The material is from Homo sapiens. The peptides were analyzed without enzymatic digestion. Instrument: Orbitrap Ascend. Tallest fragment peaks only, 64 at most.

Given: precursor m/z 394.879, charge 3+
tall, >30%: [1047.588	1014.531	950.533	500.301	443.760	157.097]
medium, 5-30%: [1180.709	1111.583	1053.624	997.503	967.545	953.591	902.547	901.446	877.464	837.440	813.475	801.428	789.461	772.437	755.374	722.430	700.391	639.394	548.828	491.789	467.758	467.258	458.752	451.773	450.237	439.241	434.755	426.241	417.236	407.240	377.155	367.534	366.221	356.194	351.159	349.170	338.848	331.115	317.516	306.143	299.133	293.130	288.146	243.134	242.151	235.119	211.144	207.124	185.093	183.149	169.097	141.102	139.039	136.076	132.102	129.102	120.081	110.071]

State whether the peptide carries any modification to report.
Yes. Modification list: oxidation on M6.

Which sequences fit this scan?
APHWRM(ox)KQL
Est. probability: 0.98
Other contenders: none in contention

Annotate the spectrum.
| m/z | ion |
|---|---|
| 132.102 | y1 |
| 877.464 | y6 |
| 439.241 | y6++ |
| 1014.531 | y7 |
| 338.848 | y7+++ |
| 1111.583 | y8 |
| 169.097 | b2 |
| 242.151 | y2-H2O |
| 243.134 | y2-NH3 |
| 813.475 | y6-CH4SO |
| 407.240 | y6-CH4SO++ |
| 950.533 | y7-CH4SO |
| 997.503 | y7-NH3 |
| 1047.588 | y8-CH4SO |
| 288.146 | b3-H2O |
| 141.102 | a2 |
| 110.071 | imm H |